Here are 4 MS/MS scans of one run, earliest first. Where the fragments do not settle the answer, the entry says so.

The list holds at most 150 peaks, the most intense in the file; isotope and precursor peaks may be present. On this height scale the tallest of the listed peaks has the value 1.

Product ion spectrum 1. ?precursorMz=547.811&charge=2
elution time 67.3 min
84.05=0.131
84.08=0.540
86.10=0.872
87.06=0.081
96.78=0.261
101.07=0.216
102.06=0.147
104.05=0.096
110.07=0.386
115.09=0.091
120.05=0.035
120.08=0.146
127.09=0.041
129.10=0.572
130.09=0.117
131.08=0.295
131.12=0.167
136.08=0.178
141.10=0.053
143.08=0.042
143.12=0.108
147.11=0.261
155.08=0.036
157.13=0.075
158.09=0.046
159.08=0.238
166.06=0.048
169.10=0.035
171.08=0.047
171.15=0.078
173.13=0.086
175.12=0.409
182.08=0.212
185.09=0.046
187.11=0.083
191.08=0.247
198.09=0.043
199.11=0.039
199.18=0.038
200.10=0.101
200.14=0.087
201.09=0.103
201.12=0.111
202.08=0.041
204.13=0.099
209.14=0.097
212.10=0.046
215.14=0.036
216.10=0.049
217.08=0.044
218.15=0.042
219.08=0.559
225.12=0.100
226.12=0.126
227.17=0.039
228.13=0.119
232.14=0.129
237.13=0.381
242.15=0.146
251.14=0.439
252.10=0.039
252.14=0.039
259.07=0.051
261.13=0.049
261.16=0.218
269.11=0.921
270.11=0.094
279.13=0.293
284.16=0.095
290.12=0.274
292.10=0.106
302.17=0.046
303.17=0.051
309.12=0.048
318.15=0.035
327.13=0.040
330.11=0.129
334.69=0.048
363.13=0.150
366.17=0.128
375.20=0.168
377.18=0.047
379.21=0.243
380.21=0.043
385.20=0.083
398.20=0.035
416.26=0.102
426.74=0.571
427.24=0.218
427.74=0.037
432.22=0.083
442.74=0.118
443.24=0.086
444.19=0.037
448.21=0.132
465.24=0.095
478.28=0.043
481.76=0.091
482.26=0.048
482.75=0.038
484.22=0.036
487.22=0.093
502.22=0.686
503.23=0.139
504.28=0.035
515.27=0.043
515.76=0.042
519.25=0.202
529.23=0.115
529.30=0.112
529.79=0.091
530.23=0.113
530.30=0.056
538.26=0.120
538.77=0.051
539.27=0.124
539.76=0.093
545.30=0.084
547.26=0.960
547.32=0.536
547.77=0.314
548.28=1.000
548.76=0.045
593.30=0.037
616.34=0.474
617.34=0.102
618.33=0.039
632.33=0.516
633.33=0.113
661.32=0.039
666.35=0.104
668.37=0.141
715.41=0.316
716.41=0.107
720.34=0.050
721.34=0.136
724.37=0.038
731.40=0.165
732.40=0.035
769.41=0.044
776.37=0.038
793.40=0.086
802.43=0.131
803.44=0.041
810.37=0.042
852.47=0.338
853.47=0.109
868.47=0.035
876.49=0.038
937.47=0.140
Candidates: {"LQHVAELQR selected as M+1": 0.99}
Cleavages seen: 7 of 8; Residues whose order the peaks leave open: L1-Q2
Assignments: {"84.05": "imm. E-18", "86.10": "imm. L/I", "101.07": "imm. Q", "102.06": "imm. E", "110.07": "imm. H", "158.09": "y(1)-17", "175.12": "y(1)", "225.12": "b(2)-17", "242.15": "b(2)", "303.17": "y(2)", "379.21": "b(3)", "380.21": "b(3) 13C", "416.26": "y(3)", "426.74": "y(7)^2", "427.24": "y(7)^2 13C", "427.74": "y(7)^2 13C2", "478.28": "b(4)", "481.76": "y(8)-18^2", "482.26": "y(8)-18^2 13C", "545.30": "y(4)", "616.34": "y(5)", "617.34": "y(5) 13C", "715.41": "y(6)", "716.41": "y(6) 13C", "852.47": "y(7)", "853.47": "y(7) 13C"}

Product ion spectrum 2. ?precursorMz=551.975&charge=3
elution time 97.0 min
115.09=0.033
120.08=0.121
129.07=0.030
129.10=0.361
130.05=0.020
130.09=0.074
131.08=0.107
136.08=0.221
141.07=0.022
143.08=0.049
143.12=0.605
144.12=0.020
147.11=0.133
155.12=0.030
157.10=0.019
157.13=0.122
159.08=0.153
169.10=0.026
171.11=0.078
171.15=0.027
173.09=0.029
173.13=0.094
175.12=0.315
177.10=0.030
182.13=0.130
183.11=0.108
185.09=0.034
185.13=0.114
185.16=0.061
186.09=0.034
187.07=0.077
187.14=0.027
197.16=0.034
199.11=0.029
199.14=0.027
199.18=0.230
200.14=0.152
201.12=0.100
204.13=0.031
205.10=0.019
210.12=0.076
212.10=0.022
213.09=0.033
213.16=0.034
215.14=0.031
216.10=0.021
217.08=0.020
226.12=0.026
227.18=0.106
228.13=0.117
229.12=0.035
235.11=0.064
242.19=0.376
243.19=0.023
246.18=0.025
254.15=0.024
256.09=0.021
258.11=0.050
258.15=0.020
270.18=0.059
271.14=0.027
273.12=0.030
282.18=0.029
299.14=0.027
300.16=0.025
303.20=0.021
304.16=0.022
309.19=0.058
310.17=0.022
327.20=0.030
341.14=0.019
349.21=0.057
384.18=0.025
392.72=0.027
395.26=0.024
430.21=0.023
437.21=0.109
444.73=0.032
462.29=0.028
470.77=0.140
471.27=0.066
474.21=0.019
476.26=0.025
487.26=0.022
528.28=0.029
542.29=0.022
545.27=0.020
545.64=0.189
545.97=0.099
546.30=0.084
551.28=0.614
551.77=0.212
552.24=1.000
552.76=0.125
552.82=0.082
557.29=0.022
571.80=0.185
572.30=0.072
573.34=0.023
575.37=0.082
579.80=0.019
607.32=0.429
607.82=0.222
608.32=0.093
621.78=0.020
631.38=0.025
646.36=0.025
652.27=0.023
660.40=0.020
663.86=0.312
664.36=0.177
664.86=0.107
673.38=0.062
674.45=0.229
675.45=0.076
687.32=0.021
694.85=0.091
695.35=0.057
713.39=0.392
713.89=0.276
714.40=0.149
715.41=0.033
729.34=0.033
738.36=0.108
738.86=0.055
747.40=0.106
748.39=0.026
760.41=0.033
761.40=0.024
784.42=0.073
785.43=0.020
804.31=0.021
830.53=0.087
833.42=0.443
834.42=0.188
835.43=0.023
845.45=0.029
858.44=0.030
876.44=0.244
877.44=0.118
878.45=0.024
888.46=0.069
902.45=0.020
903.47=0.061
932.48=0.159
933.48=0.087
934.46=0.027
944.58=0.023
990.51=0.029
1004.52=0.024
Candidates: {"QVVIASDRPPSQISR selected as M+1": 0.99}
Cleavages seen: 8 of 14; Residues whose order the peaks leave open: Q1-V2, P9-S14
Assignments: {"175.12": "y(1)", "200.14": "a(2)", "210.12": "b(2)-18", "228.13": "b(2)", "309.19": "b(3)-18", "310.17": "b(3)-17", "327.20": "b(3)", "392.72": "y(7)^2", "470.77": "y(8)^2", "471.27": "y(8)^2 13C", "528.28": "y(9)^2", "545.64": "precursor-18^3", "545.97": "precursor-18^3 13C", "546.30": "precursor-18^3 13C2", "571.80": "y(10)^2", "572.30": "y(10)^2 13C", "607.32": "y(11)^2", "607.82": "y(11)^2 13C", "608.32": "y(11)^2 13C2", "663.86": "y(12)^2", "664.36": "y(12)^2 13C", "664.86": "y(12)^2 13C2", "784.42": "y(7)", "785.43": "y(7) 13C"}

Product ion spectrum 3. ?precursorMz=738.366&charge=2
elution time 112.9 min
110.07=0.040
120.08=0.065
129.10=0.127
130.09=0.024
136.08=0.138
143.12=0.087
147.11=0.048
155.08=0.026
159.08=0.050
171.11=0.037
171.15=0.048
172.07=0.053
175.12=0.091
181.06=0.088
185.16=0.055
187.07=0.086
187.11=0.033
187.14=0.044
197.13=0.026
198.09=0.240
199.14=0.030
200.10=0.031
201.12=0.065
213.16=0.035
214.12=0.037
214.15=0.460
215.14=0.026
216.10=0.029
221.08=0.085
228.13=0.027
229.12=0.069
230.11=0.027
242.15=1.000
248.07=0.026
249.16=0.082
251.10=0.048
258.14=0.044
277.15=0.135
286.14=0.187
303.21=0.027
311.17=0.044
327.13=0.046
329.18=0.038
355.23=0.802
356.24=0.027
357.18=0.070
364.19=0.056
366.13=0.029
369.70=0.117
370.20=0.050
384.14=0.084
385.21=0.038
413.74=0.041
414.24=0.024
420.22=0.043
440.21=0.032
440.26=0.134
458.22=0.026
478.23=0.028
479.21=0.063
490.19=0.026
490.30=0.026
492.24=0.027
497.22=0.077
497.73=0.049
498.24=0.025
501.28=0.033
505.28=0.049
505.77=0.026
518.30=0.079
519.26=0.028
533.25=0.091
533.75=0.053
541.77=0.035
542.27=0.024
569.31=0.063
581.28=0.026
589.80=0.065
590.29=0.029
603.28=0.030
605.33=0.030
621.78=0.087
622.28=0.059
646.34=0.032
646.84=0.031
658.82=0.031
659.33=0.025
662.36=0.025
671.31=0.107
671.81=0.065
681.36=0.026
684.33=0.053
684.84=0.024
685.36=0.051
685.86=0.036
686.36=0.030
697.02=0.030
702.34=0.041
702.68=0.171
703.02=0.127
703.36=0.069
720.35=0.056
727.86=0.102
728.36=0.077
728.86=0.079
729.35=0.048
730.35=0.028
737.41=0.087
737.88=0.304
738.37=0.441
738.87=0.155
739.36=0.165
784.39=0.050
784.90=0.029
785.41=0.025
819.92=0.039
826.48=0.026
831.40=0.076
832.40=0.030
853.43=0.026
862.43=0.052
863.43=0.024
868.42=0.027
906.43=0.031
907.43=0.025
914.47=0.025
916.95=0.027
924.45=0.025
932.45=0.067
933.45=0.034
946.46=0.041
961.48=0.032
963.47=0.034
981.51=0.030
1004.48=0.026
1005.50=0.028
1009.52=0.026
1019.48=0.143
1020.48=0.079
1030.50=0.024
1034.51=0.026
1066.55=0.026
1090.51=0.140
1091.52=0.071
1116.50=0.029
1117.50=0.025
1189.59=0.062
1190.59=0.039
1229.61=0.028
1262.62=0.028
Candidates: {"GEVVASTFDEPPAR selected as M+1": 0.99}
Cleavages seen: 10 of 13; Residues whose order the peaks leave open: G1-E2, P11-A13
Assignments: {"120.08": "imm. F", "159.08": "a(2)", "175.12": "y(1)", "187.07": "b(2)", "258.14": "a(3)", "286.14": "b(3)", "385.21": "b(4)", "440.26": "y(4)", "569.31": "y(5)", "684.33": "y(6)", "729.35": "precursor-17^2", "831.40": "y(7)", "832.40": "y(7) 13C", "906.43": "b(9)", "907.43": "b(9) 13C", "932.45": "y(8)", "933.45": "y(8) 13C", "1019.48": "y(9)", "1020.48": "y(9) 13C", "1090.51": "y(10)", "1091.52": "y(10) 13C", "1189.59": "y(11)", "1190.59": "y(11) 13C"}

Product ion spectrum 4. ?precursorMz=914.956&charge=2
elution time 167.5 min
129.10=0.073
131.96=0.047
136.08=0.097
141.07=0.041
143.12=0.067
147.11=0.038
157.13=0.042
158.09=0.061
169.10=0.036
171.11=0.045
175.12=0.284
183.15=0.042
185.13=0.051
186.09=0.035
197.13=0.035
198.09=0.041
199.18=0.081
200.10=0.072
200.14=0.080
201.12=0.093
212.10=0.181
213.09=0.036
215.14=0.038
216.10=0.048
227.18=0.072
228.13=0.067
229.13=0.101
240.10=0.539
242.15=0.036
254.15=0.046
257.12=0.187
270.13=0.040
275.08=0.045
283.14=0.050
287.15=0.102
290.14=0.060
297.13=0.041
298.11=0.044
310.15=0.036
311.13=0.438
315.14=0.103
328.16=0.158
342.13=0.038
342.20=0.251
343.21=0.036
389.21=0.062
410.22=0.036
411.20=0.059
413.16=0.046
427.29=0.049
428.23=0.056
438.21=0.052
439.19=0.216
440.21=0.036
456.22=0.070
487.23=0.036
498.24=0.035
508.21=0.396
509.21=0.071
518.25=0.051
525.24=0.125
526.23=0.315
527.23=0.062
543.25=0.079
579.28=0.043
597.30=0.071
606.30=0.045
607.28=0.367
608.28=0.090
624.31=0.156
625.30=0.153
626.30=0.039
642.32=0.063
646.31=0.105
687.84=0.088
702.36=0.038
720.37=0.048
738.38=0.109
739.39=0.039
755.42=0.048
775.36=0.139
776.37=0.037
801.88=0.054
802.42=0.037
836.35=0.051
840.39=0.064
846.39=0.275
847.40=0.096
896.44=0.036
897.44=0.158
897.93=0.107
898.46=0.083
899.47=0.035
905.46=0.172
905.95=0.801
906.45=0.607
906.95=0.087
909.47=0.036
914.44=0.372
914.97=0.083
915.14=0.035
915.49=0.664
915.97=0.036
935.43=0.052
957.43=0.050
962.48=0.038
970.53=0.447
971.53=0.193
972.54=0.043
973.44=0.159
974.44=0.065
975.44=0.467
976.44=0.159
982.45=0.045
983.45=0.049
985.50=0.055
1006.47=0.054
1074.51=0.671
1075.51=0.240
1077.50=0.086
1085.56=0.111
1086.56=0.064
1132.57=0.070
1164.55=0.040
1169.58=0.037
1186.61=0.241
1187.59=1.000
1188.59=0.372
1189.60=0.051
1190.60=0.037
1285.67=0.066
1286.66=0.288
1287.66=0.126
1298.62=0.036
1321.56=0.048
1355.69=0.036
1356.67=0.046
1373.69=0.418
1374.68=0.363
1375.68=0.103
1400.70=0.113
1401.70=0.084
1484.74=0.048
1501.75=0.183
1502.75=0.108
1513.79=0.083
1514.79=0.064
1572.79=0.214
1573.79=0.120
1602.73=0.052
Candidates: unassigned

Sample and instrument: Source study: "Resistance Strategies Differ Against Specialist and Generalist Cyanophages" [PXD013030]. The study examines how naturally resistant marine Synechococcus cyanobacteria resist infection by specialist and generalist cyanophages, and whether resistance acts outside the cell (blocking entry) or inside it (arrest during infection). Proteomics was run on cyanobacterial cultures infected with cyanophages, plus an uninfected culture. Conditions of this sample: organism: Synechococcus; treatment: cyanophage infection. The protease here was trypsin. How were the spectra acquired? On Q Exactive, using HCD.